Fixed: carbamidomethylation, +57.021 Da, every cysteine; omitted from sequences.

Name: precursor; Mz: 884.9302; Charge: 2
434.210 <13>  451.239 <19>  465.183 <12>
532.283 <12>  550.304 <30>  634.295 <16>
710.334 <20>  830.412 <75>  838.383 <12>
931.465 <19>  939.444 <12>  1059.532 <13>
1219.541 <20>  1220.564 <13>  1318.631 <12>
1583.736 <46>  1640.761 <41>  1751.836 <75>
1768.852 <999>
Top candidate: KGHQVCQTPVGIECR - secure
Mods: only the fixed ones; Calculated mass: 1767.8509 Da; Explained intensity: 92%; Backbone bonds with an ion: 8 of 14; Protein: Mucin-2 (Muc5b, E9Q5I3); Residues: 1373-1387; Taxon: Mus musculus; Order taken from the database: H3-Q4, P9-V10, G11-R15
What each peak is: 634.295: y5+, 830.412: y7+, 931.465: y8+, 1059.532: y9+, 1219.541: y10+, 1318.631: y11+, 1583.736: y13+, 1640.761: y14+, 451.239: b4+, 550.304: b5+, 710.334: b6+, 838.383: b7+, 939.444: b8+, 434.210: b4-NH3+, 1768.852: parent+

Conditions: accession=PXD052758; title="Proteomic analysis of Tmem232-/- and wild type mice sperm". Origin (species): Mus musculus. Experimental condition: material: sperm from caudal epididymis; time: 8 weeks old; multiplexed genotypes: Tmem232 knockout and wild type. Digested with trypsin. These spectra were measured on timsTOF Pro. Processing: isotope clusters collapsed and converted to charge 1; other peaks left as measured.